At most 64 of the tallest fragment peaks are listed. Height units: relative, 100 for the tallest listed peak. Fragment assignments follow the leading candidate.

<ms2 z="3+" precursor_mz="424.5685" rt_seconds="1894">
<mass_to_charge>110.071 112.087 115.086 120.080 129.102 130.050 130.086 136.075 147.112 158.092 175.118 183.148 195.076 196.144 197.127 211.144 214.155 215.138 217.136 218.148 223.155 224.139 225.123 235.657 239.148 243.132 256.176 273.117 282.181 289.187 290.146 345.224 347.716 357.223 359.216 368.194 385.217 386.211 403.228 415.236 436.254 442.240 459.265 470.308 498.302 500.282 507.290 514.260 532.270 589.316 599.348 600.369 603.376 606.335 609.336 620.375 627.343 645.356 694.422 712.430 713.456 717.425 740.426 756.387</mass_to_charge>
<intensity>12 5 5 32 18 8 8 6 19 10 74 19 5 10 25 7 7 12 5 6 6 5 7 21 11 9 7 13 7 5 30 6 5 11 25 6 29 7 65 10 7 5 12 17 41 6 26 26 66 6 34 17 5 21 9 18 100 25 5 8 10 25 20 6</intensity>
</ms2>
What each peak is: 175.118 y1; 290.146 y2; 403.228 y3; 532.270 y4; 645.356 y5; 256.176 b2; 385.217 b3; 498.302 b4; 627.343 b5; 740.426 b6; 158.092 y1-NH3; 273.117 y2-NH3; 514.260 y4-H2O; 756.387 y6-H2O; 239.148 b2-NH3; 120.080 b2-NH3(2+); 368.194 b3-NH3; 609.336 b5-H2O; 357.223 a3; 470.308 a4; 599.348 a5; 712.430 a6; 215.138 internal EL-CO; 225.123 internal EL-H2O; 243.132 internal EL; 112.087 imm(R-NH3)
Candidate: VRELELELDR
Chance of being right: 0.99
Alternative assignments: none close
Modified residues: none; Calculated mass: 1270.6881 Da; Precursor mass error: -3.5 ppm; Explained intensity: 62%; Cleavages seen: 8 of 9; Protein: Protein HEXIM1 (HEXIM1, O94992); Order not shown by the fragments: V1-R2

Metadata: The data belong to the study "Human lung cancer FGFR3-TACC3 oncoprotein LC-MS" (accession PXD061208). organism=Homo sapiens. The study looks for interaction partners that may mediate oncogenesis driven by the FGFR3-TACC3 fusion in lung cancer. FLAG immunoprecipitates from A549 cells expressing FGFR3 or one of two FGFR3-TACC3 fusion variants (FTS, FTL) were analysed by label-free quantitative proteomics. The sample: strain: A549; material: cell lysate immunoprecipitate; genotype: FGFR3 overexpression; extract: anti-FLAG immunoprecipitation. The protease here was trypsin. Note that the data were acquired on Orbitrap Exploris 480 with HCD fragmentation.